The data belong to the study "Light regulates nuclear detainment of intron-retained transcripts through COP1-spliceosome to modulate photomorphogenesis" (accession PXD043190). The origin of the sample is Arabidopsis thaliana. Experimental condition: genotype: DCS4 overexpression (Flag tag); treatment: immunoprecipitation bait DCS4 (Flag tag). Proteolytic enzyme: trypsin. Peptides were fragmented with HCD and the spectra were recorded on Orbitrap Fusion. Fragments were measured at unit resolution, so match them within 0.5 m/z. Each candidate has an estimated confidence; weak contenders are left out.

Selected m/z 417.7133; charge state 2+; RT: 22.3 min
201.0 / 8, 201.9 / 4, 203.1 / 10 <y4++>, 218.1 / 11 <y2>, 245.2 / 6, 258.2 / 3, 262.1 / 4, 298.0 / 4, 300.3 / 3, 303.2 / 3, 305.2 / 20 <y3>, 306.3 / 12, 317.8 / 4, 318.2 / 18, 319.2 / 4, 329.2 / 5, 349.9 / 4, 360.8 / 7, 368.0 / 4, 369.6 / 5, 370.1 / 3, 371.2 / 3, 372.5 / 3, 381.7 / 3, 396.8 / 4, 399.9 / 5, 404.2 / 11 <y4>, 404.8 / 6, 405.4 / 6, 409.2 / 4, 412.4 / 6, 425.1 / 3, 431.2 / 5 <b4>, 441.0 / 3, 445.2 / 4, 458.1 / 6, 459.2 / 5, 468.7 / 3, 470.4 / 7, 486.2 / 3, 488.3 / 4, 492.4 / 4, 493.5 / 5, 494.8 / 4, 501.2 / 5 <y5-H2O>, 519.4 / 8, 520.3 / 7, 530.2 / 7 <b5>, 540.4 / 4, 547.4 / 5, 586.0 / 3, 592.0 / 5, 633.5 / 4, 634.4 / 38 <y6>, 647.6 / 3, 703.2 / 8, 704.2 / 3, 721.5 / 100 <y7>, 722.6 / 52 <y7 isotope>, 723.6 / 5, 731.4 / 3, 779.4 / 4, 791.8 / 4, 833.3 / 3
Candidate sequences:
* ISDDVSAK (very high)
PTMs: none; Neutral mass: 833.412 Da; Order not shown by the fragments: A7-K8